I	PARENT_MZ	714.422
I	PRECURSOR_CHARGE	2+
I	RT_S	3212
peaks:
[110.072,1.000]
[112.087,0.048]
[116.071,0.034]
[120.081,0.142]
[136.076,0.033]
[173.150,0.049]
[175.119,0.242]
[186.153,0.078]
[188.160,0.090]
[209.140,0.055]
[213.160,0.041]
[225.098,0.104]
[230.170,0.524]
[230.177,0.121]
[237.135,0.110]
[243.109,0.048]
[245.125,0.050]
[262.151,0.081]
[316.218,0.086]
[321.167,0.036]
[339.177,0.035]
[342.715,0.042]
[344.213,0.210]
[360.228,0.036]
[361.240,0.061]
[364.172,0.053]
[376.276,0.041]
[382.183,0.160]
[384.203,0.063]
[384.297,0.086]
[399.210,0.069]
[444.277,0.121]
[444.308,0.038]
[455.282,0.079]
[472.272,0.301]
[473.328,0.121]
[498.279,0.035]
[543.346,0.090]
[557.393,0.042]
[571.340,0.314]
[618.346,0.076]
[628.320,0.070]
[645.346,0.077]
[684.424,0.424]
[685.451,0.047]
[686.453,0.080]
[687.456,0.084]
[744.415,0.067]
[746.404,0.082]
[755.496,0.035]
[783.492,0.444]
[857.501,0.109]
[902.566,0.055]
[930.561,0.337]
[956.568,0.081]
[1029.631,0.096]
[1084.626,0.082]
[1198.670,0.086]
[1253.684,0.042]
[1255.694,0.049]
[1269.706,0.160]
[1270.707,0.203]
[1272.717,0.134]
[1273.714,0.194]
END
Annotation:
y1+	175.119
y2+	262.151
y3+	399.210
y4+	498.279
y5+	645.346
y6+	744.415
y7+	857.501
y8+	956.568
y9+	1084.626
b1+	344.213
b2+	472.272
b3+	571.340
b4+	684.424
b5+	783.492
b6+	930.561
b7+	1029.631
y2-NH3+	245.125
y3-NH3+	382.183
y5-NH3+	628.320
a1+	316.218
a2+	444.277
a3+	543.346
a5+	755.496
a6+	902.566
int. VH-CO	209.140
int. VL	213.160
int. HS	225.098
int. VH	237.135
int. LVF	360.228
int. FVH	384.203
imm(H)	110.072
imm(R-NH3)	112.087
imm(F)	120.081
tag ion	230.170
Possible identities:
* (tmt)-NQVLVFVHSR (99%)
Modifications: a TMT 6/10/11-plex tag on the N-terminus
Calculated mass: 1426.8248 Da
Share of listed intensity explained: 71%
Source protein: U5 small nuclear ribonucleoprotein 200 kDa helicase (SNRNP200, O75643)
Position in protein: 719-728
Species: Homo sapiens
Neutral mass: 1426.829 Da
Residues whose order the peaks leave open: none

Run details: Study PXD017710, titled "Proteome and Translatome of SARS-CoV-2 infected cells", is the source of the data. The specimen is from Homo sapiens. The peptides come from proteins digested with trypsin. Fragment spectra were generated by HCD and measured on Q Exactive HF.